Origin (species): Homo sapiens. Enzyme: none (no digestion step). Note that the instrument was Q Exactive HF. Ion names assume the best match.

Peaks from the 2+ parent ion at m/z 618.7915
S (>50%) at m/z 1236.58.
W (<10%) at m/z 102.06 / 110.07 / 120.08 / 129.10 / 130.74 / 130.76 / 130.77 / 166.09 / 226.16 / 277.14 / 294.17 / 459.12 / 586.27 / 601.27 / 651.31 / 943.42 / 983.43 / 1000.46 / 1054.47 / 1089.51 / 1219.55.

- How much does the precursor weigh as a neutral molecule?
  Evaluating 2 × (m/z − 1.00728) gives 1235.568 Da.

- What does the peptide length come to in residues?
  9 residues long.

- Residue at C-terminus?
  F, that is, phenylalanine.

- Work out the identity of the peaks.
  166.09,y1 +F
651.31,y5
943.42,y7 +YE
294.17,b2 +HR
586.27,b4 +YE
1000.46,b7 +REE
277.14,b2-17
983.43,b7-17
1054.47,b8-17
1236.58,precursor
102.06,Imm-E
110.07,Imm-H
120.08,Imm-F

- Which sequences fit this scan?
  1) HRYEREEAF (high, 99%)

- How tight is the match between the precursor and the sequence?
  Computed m/z 618.7914, giving +0.1 ppm error.

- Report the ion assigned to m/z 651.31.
  The ion y5 gives the peak at m/z 651.31; it corresponds to the last 5 residues (REEAF), charge 1+.

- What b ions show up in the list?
  b2, b4 and b7.